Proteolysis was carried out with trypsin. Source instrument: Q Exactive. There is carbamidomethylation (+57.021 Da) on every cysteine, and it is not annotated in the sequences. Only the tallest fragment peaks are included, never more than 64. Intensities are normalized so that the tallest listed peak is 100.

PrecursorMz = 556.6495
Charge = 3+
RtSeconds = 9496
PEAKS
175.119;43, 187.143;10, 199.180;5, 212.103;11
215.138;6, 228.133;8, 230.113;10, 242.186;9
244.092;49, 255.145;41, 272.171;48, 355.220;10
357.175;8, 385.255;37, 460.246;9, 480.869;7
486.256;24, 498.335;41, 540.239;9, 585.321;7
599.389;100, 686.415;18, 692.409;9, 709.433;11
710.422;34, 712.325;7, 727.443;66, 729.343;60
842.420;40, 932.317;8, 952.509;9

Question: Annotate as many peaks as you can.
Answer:
175.119: y1 +R
272.171: y2 +P
385.255: y3 +L
498.335: y4 +L
599.389: y5 +T
727.443: y6 +Q
244.092: b2 +DQ
357.175: b3 +L
729.343: b6 +KDE
842.420: b7 +I
255.145: y2-NH3
709.433: y6-H2O
710.422: y6-NH3
355.220: y6-H2O^2
187.143: TL-CO internal
212.103: QT-H2O internal
215.138: TL internal
228.133: VQ internal
230.113: QT internal
242.186: LK internal
486.256: LKDE internal

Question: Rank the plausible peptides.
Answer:
1. DQLKDEIVQTLLPR, 99%